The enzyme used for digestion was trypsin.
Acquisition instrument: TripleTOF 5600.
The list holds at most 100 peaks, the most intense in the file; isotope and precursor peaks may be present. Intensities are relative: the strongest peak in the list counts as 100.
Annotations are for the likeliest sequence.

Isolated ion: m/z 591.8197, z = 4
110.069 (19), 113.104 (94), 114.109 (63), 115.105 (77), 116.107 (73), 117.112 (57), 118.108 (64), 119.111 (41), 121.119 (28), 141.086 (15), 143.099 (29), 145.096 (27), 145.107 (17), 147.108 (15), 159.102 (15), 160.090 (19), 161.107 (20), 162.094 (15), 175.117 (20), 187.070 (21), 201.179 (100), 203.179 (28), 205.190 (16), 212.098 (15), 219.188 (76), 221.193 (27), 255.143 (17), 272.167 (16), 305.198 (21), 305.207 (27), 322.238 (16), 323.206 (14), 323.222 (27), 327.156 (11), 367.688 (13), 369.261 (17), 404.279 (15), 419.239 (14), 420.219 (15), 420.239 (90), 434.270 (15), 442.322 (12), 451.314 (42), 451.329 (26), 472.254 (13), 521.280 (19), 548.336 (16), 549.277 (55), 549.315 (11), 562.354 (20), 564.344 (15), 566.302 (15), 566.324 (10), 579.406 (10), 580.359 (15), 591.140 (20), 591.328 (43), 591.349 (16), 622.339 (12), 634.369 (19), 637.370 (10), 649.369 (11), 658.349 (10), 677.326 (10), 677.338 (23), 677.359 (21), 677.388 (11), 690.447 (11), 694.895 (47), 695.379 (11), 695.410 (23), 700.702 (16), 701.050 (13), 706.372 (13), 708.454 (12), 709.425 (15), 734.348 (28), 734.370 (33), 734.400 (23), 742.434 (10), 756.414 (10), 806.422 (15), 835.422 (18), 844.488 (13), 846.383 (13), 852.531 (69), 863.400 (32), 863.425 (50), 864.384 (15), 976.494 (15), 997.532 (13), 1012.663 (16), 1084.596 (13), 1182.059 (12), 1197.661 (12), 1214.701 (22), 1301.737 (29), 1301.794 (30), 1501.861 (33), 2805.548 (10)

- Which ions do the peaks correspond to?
  - y1, 451.314
- y3, 1012.663
- y4^2, 564.344
- y5, 1214.701
- y6, 1301.737
- y7^2, 694.895
- y8, 1501.861
- b1, 420.239
- b2, 549.277
- b3, 677.338
- b4, 734.370
- b5, 863.400
- b6, 976.494
- y8-H2O^2, 742.434
- b5-NH3, 846.383
- a2, 521.280
- reporter, 113.104
- reporter, 114.109
- reporter, 115.105
- reporter, 116.107
- reporter, 117.112
- reporter, 118.108
- reporter, 119.111
- reporter, 121.119

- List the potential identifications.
  [+304.2054]-DEQGELSSSDEK[+304.2054]K[+304.2054] (95%)

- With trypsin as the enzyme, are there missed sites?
  After K12; 1 in total.

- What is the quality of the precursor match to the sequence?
  Using the theoretical m/z of 591.8219, one obtains an error of -3.7 ppm.

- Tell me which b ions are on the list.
  b1, b2, b3, b4, b5 and b6.

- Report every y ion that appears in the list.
  y1, y3, y4, y5, y6, y7 and y8.